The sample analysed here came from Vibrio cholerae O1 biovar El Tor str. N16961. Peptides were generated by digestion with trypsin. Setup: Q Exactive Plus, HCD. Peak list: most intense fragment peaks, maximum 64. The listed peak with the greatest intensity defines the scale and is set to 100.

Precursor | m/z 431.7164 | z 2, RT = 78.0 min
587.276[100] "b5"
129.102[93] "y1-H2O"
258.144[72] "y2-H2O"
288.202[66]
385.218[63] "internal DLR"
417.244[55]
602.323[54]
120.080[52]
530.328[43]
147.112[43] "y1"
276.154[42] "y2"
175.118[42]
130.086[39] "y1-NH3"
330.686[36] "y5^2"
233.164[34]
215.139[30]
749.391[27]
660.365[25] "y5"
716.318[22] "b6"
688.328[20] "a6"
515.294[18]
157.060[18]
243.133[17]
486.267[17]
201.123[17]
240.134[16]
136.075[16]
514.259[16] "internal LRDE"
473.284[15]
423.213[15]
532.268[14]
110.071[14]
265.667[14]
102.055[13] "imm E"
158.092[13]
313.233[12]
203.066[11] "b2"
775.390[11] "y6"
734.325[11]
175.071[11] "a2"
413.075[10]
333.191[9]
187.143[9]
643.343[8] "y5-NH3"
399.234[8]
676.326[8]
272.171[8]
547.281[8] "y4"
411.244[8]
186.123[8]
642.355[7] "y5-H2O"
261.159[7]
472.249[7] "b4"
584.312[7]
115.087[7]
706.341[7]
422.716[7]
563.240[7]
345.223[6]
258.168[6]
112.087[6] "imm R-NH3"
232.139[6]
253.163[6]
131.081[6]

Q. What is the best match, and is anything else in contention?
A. SDLRDEK (prob. 99%)